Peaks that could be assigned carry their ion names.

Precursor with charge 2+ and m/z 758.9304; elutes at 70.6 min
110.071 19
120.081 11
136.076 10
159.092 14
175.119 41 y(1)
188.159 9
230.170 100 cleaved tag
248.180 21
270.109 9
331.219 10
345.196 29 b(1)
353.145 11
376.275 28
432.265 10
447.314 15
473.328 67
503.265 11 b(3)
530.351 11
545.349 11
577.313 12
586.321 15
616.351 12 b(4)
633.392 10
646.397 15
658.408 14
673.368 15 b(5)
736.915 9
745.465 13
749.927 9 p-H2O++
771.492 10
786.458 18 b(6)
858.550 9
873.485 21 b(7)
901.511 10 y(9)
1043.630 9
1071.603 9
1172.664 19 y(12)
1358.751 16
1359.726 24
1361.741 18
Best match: (+229.16)-DTGLGLSPTASLR, confident
Mods: a TMT 6/10/11-plex tag on the N-terminus; Calculated mass: 1515.8460 Da; Mass error: +0.2 ppm; Intensity explained: 39%; Backbone bonds with an ion: 7 of 12; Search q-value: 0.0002; Protein match: Alpha-2-macroglobulin (A2M, Q7SIH1); Order not fixed by the main ion series: T2-G3, P8-L12

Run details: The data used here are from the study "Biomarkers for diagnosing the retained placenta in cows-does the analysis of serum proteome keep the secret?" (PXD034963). Source organism: Bos taurus. The study asked whether the serum proteome of dairy cows reveals biomarkers of retained placenta. Serum collected 12-24 h after calving from 9 cows with retained placenta and 6 with physiologic puerperium was compared by TMT-labelled LC-MS/MS, with each run holding five samples plus a pooled internal standard. The sample: material: serum; time: 12-24 h after calving; mixed groups: retained placenta and physiologic puerperium samples plus pooled internal standard. Protein cleavage by trypsin. For these measurements the instrument was Q Exactive.